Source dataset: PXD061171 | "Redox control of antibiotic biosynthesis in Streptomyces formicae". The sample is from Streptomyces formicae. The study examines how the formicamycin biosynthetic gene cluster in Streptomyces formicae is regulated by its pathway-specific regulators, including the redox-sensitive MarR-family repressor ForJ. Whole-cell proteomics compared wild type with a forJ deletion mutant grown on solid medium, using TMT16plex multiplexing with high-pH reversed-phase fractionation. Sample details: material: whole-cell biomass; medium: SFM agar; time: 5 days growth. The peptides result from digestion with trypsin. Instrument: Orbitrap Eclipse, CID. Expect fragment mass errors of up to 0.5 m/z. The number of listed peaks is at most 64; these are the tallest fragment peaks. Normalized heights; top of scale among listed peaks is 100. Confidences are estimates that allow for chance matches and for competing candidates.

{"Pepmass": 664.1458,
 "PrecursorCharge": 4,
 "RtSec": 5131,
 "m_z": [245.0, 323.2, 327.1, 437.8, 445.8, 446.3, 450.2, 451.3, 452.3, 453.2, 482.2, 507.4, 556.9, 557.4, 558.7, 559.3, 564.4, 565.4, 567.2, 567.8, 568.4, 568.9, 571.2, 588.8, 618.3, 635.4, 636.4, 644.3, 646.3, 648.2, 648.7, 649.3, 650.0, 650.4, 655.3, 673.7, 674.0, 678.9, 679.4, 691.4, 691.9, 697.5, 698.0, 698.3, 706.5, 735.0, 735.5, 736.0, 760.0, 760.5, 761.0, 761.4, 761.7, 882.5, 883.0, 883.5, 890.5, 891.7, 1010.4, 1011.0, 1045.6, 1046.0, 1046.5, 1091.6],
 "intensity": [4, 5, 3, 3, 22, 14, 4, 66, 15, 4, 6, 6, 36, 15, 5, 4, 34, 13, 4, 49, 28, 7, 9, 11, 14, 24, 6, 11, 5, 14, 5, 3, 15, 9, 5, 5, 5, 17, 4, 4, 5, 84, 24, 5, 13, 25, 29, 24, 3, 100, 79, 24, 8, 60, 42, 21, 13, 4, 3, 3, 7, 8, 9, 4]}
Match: (tmtpro)-LVYK(tmtpro)PFYPM(ox)PSAALK(tmtpro)
Conf.: 99%
Elemental formula: C109[13C]21H204N20[15N]6O29S
Monoisotopic mass: 2652.5535 Da
Mass error: +0.2 ppm
Intensity explained: 43%
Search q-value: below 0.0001
Protein match: Dipeptide-binding ABC transporter, periplasmic substrate-binding component (KY5_5211, A0A291QEU3)
Location: 188-202
Taxon: Streptomyces formicae
Precursor neutral mass: 2652.554 Da
Order not fixed by the main ion series: L1-K4, P5-F6, P8-M9, P10-S11
Interpreted peaks: 760.5 [b7++]; 451.3 [y1+]; 882.5 [b9++]; 567.8 [y8++]; 556.9 [b4++]; 564.4 [y2+]; 635.4 [y3+]; 445.8 [y6++]; 678.9 [b6++]; 452.3 [y1+ iso1]; 706.5 [y4+]; 890.5 [y6+]; 565.4 [y2+ iso1]; 1045.6 [b13++]; 636.4 [y3+ iso1]; 891.7 [y6+ iso1]